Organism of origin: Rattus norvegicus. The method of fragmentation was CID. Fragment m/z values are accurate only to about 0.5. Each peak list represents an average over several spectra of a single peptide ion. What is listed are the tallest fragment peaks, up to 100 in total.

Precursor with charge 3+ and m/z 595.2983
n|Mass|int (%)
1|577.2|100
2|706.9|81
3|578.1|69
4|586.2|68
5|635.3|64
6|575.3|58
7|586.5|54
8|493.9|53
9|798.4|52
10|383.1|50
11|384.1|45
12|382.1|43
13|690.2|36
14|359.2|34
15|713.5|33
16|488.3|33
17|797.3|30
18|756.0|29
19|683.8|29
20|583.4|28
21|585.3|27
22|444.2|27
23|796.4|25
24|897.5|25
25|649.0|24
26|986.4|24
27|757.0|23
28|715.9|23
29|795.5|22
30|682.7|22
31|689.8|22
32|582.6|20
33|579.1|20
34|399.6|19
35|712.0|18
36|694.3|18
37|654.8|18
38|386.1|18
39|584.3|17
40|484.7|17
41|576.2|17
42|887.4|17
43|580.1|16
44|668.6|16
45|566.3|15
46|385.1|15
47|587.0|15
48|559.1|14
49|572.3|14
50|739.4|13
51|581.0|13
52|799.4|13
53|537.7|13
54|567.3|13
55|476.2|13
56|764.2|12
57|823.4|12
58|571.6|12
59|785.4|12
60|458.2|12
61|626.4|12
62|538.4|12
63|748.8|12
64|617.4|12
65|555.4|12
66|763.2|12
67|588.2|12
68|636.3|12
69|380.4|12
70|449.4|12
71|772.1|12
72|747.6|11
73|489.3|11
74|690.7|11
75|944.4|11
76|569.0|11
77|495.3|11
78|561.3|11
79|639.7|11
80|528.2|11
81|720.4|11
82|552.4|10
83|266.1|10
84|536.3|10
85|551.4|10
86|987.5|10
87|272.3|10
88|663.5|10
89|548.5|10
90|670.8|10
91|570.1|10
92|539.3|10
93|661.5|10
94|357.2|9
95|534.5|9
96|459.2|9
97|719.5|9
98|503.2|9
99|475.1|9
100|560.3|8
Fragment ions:
- y3, 359.2
- y4, 488.3
- y5, 635.3
- y6, 798.4
- y7, 897.5
- y7^2+, 449.4
- y10^2+, 654.8
- y12^2+, 772.1
- b4, 476.2
- b7, 887.4
- b7^2+, 444.2
- b8^2+, 493.9
- b9^2+, 575.3
- b10^2+, 649.0
- b11^2+, 713.5
- y4 13C, 489.3
- y5 13C, 636.3
- y6 13C, 799.4
Matches:
* IQSFPWQVYFESPR: fairly high
Modified residues: none | Formula: C86H118N20O22 | Bond coverage: 7 of 13 | From protein: Complement C1s subcomponent (C1s, Q6P6T1) | Position in protein: 446-459 | Protein's organism: Rattus norvegicus